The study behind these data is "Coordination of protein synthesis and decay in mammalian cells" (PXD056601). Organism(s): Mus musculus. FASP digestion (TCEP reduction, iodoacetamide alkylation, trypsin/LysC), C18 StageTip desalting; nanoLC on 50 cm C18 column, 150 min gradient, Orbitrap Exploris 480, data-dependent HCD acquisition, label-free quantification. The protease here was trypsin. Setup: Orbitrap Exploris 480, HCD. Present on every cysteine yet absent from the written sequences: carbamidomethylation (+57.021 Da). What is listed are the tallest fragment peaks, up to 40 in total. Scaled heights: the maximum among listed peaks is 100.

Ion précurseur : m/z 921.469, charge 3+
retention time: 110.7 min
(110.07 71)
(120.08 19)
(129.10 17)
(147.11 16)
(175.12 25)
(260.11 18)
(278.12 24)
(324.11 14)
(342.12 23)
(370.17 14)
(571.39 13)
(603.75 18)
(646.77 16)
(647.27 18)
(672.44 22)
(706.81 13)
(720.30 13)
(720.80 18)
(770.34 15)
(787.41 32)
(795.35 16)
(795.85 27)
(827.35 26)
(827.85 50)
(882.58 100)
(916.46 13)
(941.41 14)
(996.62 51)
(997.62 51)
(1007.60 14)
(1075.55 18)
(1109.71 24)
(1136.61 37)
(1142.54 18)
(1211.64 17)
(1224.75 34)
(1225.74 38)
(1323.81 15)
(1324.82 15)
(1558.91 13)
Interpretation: GM[+15.9949]HPNKEEHESFVDINPLTGIILR
Match probability: 0.90
Modified residues: oxidation on M2
Intensity explained: 67%
Protein: Lysosome membrane protein 2 (Scarb2, O35114)
Position in protein: 355-378
Species: Mus musculus
Precursor neutral mass: 2761.385 Da
Labelled peaks: 882.58: y8; 110.07: immonium H; 997.62: y9 13C; 996.62: y9; 827.85: b14++ 13C; 1225.74: y11 13C; 1224.75: y11; 827.35: b14++; 175.12: y1; 278.12: b3-CH4SO; 1109.71: y10; 342.12: b3; 672.44: y6; 120.08: immonium F; 720.80: b12++ 13C; 647.27: b11++ 13C; 646.77: b11++; 1324.82: y12 13C; 1323.81: y12; 324.11: b3-H2O; 720.30: b12++; 571.39: y5